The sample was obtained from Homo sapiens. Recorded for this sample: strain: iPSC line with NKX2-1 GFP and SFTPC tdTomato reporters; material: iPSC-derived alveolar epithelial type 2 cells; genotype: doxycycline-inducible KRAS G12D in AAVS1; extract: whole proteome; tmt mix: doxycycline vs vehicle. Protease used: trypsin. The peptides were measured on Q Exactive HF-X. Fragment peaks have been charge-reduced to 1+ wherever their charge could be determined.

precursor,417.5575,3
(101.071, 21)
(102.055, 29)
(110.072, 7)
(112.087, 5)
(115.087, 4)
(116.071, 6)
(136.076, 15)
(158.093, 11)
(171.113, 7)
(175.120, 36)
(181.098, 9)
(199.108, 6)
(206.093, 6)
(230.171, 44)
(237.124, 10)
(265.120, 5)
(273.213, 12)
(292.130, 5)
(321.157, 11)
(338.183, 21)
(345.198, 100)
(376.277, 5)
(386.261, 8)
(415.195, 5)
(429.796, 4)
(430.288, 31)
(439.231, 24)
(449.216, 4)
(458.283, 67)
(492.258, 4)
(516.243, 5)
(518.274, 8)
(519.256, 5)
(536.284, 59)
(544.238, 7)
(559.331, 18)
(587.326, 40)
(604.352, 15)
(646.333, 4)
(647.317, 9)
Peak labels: y1 +R 175.12 | y2 +Y 338.18 | y3 +T 439.23 | y4 +P 536.28 | b1 +(tmt)-D 345.20 | b2 +L 458.28 | b3 +E 587.33 | y1-NH3 158.09 | y2-NH3 321.16 | y4-H2O 518.27 | y4-NH3 519.26 | y5-H2O 646.33 | y5-NH3 647.32 | a2 430.29 | a3 559.33 | internal PT-CO 171.11 | internal PT-H2O 181.10 | internal PT 199.11 | internal TY-CO 237.12 | internal TY 265.12 | immonium Q 101.07 | immonium E 102.06 | immonium R-NH3 112.09 | immonium Y 136.08 | tag ion 230.17
Putative IDs: {"(tmt)-DLEQPTYR": "confident"}
Modifications: a TMT 6/10/11-plex tag on the N-terminus; Molecular formula: C52[13C]4H88N13[15N]O18; Monoisotopic mass: 1249.6506 Da; Precursor mass error: +0.1 ppm; Intensity explained: 86%; Backbone bonds with an ion: 7 of 7; Source protein: Tight junction protein 1 (TJP1, Q07157); Order not fixed by the main ion series: none